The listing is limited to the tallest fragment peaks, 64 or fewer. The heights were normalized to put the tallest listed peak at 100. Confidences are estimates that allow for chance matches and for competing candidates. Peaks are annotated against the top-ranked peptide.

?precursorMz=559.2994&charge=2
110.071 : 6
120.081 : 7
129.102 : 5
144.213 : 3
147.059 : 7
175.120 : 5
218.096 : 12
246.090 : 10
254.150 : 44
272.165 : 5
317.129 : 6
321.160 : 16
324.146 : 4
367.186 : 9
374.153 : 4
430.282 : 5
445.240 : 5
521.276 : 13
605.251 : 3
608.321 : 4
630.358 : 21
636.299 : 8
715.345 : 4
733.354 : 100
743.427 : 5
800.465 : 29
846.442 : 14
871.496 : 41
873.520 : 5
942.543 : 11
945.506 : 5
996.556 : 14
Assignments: 321.160 y2, 521.276 y4, 636.299 y5, 733.354 y6, 367.186 y6 2+, 846.442 y7, 945.506 y8, 272.165 b3, 129.102 y1-H2O, 715.345 y6-H2O, 254.150 b3-H2O
Interpretation: ATVIPDSLC[Propionamide]K
Confidence: 0.75
Also possible: none

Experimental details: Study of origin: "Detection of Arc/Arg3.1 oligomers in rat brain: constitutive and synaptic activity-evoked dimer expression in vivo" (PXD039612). Biological source: Rattus norvegicus. Enzyme used for proteolysis: trypsin. Fragmentation by HCD; spectra measured on Orbitrap Exploris 480.